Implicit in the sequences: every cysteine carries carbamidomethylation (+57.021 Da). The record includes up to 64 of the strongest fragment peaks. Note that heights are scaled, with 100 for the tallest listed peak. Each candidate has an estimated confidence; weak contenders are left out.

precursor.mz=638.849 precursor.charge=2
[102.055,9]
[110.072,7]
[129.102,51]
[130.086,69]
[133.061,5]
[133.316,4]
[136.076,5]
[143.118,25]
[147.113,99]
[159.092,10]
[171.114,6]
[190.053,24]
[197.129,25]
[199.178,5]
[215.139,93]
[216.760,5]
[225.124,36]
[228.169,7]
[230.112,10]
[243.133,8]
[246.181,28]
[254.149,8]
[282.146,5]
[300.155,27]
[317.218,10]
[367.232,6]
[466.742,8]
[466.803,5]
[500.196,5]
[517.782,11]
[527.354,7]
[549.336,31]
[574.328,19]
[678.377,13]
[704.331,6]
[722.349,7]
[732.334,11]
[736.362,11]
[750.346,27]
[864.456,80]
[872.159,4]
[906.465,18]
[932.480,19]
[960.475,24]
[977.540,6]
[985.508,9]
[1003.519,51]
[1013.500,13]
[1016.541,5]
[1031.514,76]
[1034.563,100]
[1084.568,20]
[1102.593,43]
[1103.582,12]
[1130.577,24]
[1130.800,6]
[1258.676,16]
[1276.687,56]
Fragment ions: y1 147.11; y2 246.18; y3 317.22; y5 527.35; y6 678.38; y7 864.46; y8 977.54; y9 1034.56; y9++ 517.78; y10++ 574.33; b2 243.13; b3 300.16; b6 750.35; b8 960.48; b9 1031.51; b10 1130.58; y1-H2O 129.10; y1-NH3 130.09; y2-H2O 228.17; y9-H2O 1016.54; b2-H2O 225.12; b3-H2O 282.15; b6-H2O 732.33; b9-H2O 1013.50; a1 102.06; a2 215.14; a6 722.35; a8 932.48; a9 1003.52; a10 1102.59; precursor 1276.69; internal-LG-CO 143.12; internal-LG 171.11; immonium W 159.09
Best candidate: ELGIWEPLAVK + a sodium ion in place of a proton (+21.982 Da) (site open) [90%]
From protein: T-complex protein 1 subunit gamma (Cct3, P80318) | Position in protein: 492-502

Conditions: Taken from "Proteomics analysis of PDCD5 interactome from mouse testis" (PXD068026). The sample derives from Mus musculus. The sample: material: testis; genotype: wild type; extract: PDCD5 immunoprecipitate. The protease used was trypsin. Spectra were acquired on Q Exactive Plus. Fragments with a clear isotope pattern were recalculated as singly charged ions.